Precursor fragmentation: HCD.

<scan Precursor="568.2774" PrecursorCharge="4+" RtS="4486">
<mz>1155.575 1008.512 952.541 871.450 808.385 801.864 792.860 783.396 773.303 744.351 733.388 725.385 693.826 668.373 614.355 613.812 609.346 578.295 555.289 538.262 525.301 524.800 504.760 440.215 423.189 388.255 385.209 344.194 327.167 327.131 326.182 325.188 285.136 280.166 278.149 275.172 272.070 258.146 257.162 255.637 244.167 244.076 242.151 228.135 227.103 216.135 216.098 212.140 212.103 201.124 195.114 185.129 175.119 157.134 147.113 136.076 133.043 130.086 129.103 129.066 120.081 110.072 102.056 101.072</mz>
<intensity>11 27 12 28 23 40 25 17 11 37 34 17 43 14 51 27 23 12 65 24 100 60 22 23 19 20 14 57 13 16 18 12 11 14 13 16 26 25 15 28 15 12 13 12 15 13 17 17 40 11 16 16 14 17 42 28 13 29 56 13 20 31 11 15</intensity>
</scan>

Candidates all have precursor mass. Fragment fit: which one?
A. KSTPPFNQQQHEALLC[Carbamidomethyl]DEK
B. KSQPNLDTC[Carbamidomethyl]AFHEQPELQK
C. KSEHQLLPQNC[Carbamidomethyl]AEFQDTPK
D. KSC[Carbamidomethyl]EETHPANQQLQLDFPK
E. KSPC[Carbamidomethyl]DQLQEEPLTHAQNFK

Candidate B: KSQPNLDTC[Carbamidomethyl]AFHEQPELQK. In terms of matched b and y ions, the counts are 2 for A, 19 for B, 3 for C, 3 for D and 2 for E.

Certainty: 0.99
Explained peaks: imm(Q) (101.072); imm(E) (102.056); imm(H) (110.072); imm(F) (120.081); y1-H2O (129.103); y1-NH3 (130.086); imm(C(cam)) (133.043); y1 (147.113); int PN (212.103); int SQ (216.098); b2 (216.135); int PE (227.103); int NL (228.135); int LQ (242.151); y2-H2O (257.162); y2-NH3 (258.146); y2 (275.172); b5(2+) (278.149); int FH (285.136); int PNL (325.188); b3-H2O (326.182); b3-NH3 (327.167); b3 (344.194); y3 (388.255); int PNLD (440.215); y8(2+) (504.760); b5-NH3 (538.262); b5 (555.289); y9(2+) (578.295); y10(2+) (613.812); y5 (614.355); b6 (668.373); y11(2+) (693.826); y6-NH3 (725.385); y12(2+) (744.351); b7 (783.396); y13-H2O(2+) (792.860); y13(2+) (801.864); y7 (871.450); y8 (1008.512); y9 (1155.575)